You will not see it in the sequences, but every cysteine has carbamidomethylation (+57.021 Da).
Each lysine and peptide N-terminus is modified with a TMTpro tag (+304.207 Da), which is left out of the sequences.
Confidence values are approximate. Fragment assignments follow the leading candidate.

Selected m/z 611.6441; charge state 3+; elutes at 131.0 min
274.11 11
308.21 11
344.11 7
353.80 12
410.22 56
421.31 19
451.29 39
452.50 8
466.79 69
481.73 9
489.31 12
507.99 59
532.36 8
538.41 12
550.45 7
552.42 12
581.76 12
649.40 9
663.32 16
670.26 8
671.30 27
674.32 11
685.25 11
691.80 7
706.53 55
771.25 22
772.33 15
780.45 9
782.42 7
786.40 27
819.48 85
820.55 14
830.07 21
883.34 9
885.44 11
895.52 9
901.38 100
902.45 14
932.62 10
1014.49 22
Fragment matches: y2 +VR (274.11) | y3 +M[Oxidation] (421.31) | y5 +YS (671.30) | y6 +D (786.40) | y7 +D (901.38) | y7++ (451.29) | y8 +I (1014.49) | y8++ (507.99) | b2 +AI (489.31) | b3 +C (649.40) | b5 +GL (819.48) | b5++ (410.22) | b6 +I (932.62) | b6++ (466.79) | b8++ +DD (581.76) | b9++ +Y (663.32) | b11++ +SM[Oxidation] (780.45) | b12++ +V (830.07) | y7-H2O (883.34) | b4 or b10++ (706.53) | b5 M+1 (820.55) | y7 M+1 (902.45)
Peptide call: AICGLIDDYSM[Oxidation]VR
Estimated probability: 99%
Theoretical neutral mass: 1831.9133 Da
Precursor error: -1.5 ppm
Explained intensity: 79%
Bond coverage: 10 of 12
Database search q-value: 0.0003
Protein match: GPN-loop GTPase 3 (GPN3, Q9UHW5)
Protein's organism: Homo sapiens
Observed mass: 1831.910 Da
Stretches of unproven order: A1-I2, G4-L5

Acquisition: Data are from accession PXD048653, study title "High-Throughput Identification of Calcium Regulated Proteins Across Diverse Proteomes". Organism of origin: Homo sapiens. Sample conditions: strain: HEK293T; material: cell lysate, soluble fraction after heating; treatment: thermal gradient 42-62 °C (PISA); fraction: 3. Digested with trypsin. Spectra were acquired by CID fragmentation; the instrument was Orbitrap Eclipse. Fragment tolerance: 0.5 m/z.